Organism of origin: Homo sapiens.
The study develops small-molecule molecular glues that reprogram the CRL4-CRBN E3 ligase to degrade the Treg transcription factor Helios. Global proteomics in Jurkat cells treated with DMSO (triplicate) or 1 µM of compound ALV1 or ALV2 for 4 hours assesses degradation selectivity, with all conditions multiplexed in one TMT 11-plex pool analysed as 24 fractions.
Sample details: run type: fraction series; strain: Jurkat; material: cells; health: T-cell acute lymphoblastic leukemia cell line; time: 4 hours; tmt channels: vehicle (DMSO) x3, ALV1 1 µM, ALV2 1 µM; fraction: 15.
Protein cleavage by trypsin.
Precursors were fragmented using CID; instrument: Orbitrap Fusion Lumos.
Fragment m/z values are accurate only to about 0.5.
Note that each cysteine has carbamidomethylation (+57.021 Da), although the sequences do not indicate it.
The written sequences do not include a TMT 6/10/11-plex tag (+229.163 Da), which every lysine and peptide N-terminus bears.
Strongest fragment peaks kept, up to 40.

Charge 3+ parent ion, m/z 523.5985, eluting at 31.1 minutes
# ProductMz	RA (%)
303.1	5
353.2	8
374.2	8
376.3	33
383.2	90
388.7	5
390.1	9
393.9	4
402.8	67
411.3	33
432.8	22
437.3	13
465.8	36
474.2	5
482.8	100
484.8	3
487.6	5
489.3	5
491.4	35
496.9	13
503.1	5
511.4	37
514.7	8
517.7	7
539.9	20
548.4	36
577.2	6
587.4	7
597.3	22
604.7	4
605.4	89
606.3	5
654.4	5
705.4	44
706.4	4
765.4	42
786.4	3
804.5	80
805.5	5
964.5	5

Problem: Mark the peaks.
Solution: 376.3 y(1), 491.4 y(2), 548.4 y(3), 605.4 y(4), 303.1 y(4)^2+, 765.4 y(5), 383.2 y(5)^2+, 432.8 y(6)^2+, 496.9 y(7)^2+, 577.2 b(3), 705.4 b(4), 353.2 b(4)^2+, 804.5 b(5), 402.8 b(5)^2+, 964.5 b(6), 482.8 b(6)^2+, 511.4 b(7)^2+, 539.9 b(8)^2+, 597.3 b(9)^2+, 587.4 y(4)-18, 786.4 b(5)-18, 393.9 b(5)-18^2+, 517.7 precursor-18^3+, 606.3 y(4) isotope, 706.4 b(4) isotope, 805.5 b(5) isotope

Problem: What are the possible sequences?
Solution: SMEQVCGGDK
Confidence: near certain, 99%

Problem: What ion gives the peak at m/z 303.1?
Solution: The peak at m/z 303.1 is y(4)^2+: the last 4 residues (GGDK), charge 2+.

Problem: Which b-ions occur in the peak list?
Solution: b3, b4, b5, b6, b7, b8 and b9.

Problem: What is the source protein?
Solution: Atlastin-2 (ATL2, Q8NHH9), residues 397 to 406.

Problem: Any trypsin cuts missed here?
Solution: No missed cleavages.